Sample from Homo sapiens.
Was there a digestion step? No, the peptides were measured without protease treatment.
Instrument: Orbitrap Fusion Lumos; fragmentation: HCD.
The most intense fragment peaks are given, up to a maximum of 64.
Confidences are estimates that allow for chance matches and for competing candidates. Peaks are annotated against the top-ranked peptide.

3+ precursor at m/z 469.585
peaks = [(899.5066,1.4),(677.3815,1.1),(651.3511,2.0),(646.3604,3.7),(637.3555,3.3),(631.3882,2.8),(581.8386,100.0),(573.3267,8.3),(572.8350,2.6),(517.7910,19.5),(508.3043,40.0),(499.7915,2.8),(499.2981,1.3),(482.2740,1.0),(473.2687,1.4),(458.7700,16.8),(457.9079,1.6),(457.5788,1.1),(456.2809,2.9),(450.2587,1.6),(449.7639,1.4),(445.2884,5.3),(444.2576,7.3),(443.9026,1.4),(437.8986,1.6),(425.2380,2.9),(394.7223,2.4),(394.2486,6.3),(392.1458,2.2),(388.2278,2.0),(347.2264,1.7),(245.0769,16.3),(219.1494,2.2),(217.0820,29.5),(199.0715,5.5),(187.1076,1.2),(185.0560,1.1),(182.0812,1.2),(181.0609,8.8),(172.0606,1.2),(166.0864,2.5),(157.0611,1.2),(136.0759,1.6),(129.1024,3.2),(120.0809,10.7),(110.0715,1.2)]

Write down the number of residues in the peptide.
The peptide is 12 residues long.

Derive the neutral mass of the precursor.
A neutral mass of 1405.733 Da follows from (m/z − 1.00728) × 3.

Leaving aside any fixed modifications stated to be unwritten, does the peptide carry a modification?
None.

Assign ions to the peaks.
445.29	y4
631.39	y6 +SV
394.25	y7 2+ +R
458.77	y8 2+ +E
508.30	y9 2+ +V
581.84	y10 2+ +F
388.23	y10 3+
646.36	y11 2+ +E
245.08	b2 +DE
392.15	b3 +F
129.10	y1-H2O
899.51	y8-NH3
449.76	y8-H2O 2+
450.26	y8-NH3 2+
499.30	y9-H2O 2+
499.79	y9-NH3 2+
572.84	y10-H2O 2+
573.33	y10-NH3 2+
637.36	y11-H2O 2+
217.08	a2
187.11	int SV
120.08	immonium F

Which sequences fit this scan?
DEFVERSVARAK 0.99